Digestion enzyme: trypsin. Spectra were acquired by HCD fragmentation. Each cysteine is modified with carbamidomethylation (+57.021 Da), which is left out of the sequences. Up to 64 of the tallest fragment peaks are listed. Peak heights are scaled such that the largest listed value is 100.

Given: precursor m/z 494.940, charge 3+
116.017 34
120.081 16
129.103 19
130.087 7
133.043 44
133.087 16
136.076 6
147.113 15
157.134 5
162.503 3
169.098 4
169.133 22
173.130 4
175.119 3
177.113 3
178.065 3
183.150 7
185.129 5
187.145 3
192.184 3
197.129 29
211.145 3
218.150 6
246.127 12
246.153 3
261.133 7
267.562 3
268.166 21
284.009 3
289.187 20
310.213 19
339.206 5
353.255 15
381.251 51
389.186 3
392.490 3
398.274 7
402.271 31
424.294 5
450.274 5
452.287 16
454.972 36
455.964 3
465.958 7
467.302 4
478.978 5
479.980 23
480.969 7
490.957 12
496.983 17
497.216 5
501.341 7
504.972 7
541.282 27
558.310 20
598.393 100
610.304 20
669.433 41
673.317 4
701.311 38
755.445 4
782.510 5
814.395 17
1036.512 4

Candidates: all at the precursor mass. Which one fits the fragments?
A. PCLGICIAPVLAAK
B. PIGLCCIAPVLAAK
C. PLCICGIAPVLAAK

Option B, PIGLCCIAPVLAAK. A count of matched b and y ions gives 11 for A, 14 for B and 11 for C.

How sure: 0.90
Ions assigned: 129.103 y1-H2O, 130.087 y1-NH3, 133.043 C(cam) immonium, 147.113 y1, 157.134 int(IA-CO), 169.098 int(AP), 169.133 int(PV-CO), 183.150 a2, 185.129 int(IA), 197.129 int(PV), 211.145 b2, 218.150 y2, 268.166 b3, 289.187 y3, 310.213 int(PVL), 353.255 a4, 381.251 b4, 402.271 y4, 452.287 int(PVLAA), 501.341 y5, 541.282 b5, 598.393 y6, 669.433 y7, 673.317 a6, 701.311 b6, 782.510 y8, 814.395 b7